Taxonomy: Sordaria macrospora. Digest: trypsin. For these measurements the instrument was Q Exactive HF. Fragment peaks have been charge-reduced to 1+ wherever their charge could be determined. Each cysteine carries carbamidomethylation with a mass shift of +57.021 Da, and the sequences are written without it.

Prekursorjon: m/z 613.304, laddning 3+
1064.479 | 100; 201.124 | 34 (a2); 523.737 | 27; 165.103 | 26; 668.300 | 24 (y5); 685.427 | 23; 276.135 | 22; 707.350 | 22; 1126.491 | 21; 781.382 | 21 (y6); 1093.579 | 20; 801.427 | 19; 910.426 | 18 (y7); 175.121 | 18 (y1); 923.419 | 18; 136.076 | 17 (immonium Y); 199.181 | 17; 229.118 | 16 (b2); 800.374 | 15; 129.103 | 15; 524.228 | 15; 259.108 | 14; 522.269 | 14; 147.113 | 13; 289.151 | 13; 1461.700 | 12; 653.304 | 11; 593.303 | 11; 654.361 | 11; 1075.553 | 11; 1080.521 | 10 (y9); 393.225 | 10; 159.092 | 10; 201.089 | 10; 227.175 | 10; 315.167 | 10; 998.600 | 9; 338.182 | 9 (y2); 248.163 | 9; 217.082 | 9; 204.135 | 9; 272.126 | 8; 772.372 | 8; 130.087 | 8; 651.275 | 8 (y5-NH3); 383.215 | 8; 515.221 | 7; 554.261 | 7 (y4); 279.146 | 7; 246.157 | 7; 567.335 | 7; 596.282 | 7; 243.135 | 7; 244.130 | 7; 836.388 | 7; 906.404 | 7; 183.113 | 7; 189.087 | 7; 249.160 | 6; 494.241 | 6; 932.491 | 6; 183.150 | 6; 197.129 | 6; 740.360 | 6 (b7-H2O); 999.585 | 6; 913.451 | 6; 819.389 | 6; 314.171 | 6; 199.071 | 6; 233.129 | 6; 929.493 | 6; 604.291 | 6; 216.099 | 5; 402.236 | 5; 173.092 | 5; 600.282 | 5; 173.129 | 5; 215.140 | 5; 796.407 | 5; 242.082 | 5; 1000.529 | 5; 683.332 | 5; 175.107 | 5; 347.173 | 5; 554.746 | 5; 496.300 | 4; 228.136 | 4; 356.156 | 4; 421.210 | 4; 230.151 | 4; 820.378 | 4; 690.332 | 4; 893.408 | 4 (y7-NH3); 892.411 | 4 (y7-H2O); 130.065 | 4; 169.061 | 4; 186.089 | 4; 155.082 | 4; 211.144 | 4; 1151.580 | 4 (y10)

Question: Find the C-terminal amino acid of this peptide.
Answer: It is arginine (R).

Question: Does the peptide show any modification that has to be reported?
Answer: Negative.

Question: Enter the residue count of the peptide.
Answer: 16 residues long.

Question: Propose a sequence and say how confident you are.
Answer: DLIDTEAGIELNSEYR (90%)